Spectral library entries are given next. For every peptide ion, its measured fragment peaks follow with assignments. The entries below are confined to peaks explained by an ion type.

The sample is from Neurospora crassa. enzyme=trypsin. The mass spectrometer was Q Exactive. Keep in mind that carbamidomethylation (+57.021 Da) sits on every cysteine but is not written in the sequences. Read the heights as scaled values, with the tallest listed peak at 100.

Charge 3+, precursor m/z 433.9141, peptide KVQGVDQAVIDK
{129.103, 100} [y1-H2O]
{147.113, 50} [y1]
{262.140, 38} [y2]
{130.087, 27} [y1-NH3]
{375.227, 21} [y3]
{101.072, 16} [immonium Q]
{474.293, 14} [y4]
{413.252, 10} [b4]
{545.332, 9} [y5]
{627.347, 9} [b6]
{512.322, 8} [b5]
{484.327, 8} [a5]
{356.232, 6} [b3]
{656.365, 6} [y6-NH3]
Assignment confidence: confident

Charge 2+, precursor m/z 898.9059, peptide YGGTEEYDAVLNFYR
{136.076, 100} [immonium Y]
{882.486, 89} [y7]
{712.380, 70} [y5]
{1160.575, 67} [y9]
{997.513, 67} [y8]
{599.295, 44} [y4]
{221.092, 39} [b2]
{175.120, 38} [y1]
{811.448, 36} [y6]
{1289.619, 35} [y10]
{120.081, 31} [immonium F]
{198.088, 25} [int. GGT-H2O]
{278.114, 23} [b3]
{361.150, 22} [b4-H2O]
{338.183, 20} [y2]
{485.254, 20} [y3]
{213.087, 20} [int. TE-H2O]
{231.098, 15} [int. TE]
{143.119, 14} [int. AV-CO]
{159.077, 14} [int. GT]
{259.092, 14} [int. EE]
{1418.667, 13} [y11]
{490.194, 13} [b5-H2O]
{216.098, 13} [int. GGT]
{102.056, 12} [immonium E]
{171.113, 11} [int. AV]
{321.156, 11} [y2-NH3]
{193.097, 11} [a2]
{619.236, 10} [b6-H2O]
{582.274, 10} [y4-NH3]
{141.066, 9} [int. GT-H2O]
{360.142, 9} [int. TEE]
{350.138, 9} [int. YDA]
{379.164, 8} [b4]
{131.082, 8} [int. GT-CO]
{158.093, 8} [y1-NH3]
{1271.604, 8} [y10-H2O]
{468.225, 7} [y3-NH3]
{241.082, 7} [int. EE-H2O]
{351.170, 7} [a4]
{203.104, 7} [int. TE-CO]
Assignment confidence: confident

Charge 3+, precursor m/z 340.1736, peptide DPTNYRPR
{403.718, 100} [y6^2]
{272.173, 44} [y2]
{175.120, 43} [y1]
{353.194, 28} [y5^2]
{136.076, 19} [immonium Y]
{452.244, 19} [y7^2]
{296.172, 18} [y4^2]
{185.092, 16} [a2]
{112.087, 16} [immonium R-NH3]
{574.310, 15} [y4-NH3]
{301.831, 15} [y7^3]
{688.357, 10} [y5-NH3]
{216.098, 8} [int. TN]
{344.682, 6} [y5-NH3^2]
{158.093, 6} [y1-NH3]
{255.146, 6} [y2-NH3]
{411.247, 6} [y3-NH3]
{254.162, 6} [y2-H2O]
{195.076, 5} [b2-H2O]
{157.109, 3} [y1-H2O]
{395.210, 3} [y6-NH3^2]
{213.088, 3} [b2]
{214.640, 3} [y3^2]
{789.393, 3} [y6-NH3]
{287.659, 3} [y4-NH3^2]
Assignment confidence: confident